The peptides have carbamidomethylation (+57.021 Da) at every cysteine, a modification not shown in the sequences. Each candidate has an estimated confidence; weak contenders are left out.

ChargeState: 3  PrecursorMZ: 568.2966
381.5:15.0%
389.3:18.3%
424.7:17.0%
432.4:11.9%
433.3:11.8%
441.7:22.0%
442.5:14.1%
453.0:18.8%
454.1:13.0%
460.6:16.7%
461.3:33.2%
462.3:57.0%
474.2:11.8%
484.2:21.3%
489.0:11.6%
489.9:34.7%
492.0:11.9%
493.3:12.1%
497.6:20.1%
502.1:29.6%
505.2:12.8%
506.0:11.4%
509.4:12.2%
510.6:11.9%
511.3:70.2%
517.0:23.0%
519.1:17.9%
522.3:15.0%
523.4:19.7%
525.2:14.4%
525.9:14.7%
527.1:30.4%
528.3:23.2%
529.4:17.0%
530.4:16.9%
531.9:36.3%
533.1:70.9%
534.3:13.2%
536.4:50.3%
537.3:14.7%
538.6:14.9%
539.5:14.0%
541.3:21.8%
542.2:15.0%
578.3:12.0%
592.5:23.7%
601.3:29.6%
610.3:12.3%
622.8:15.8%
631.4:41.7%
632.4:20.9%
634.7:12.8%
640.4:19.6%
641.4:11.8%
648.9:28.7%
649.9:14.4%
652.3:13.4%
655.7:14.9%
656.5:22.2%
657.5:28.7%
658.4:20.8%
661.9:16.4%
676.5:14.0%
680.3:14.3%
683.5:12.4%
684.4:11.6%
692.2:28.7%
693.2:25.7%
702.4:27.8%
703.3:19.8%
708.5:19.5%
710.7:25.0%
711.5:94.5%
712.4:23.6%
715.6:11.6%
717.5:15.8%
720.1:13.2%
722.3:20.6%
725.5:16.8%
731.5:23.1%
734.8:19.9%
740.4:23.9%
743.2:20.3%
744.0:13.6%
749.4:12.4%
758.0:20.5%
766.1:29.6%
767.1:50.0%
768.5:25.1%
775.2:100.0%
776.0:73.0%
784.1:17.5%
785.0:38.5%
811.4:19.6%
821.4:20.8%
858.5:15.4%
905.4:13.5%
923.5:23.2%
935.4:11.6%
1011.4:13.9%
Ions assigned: y3 +FSK(+8.01) 389.3; y4 +L 502.1; y5 +E 631.4; y6 +H 768.5; y7^2 +N 441.7; y8 +E 1011.4; y12^2 720.1; y13^2 +Q 784.1; b7 821.4; b8 +N 935.4; b10^2 +HE 601.3; b12^2 +LF 731.5; b13^2 +S 775.2; y5 M+1 632.4
Rank 1: K(+8.01)QQGLEENHELFSK(+8.01) (99%)
Elemental formula: C61[13C]12H115N17[15N]4O25
Backbone bonds with an ion: 10 of 13
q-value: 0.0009
From protein: Isoform 1 of Gamma-adducin (ADD3, Q9UEY8-2)
Location: 572-585

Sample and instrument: Taxonomy: Homo sapiens. Enzymatic digestion was performed using trypsin. MS instrument: LTQ Orbitrap Velos | fragmentation: CID. The fragment scans are low resolution (about ±0.5 m/z).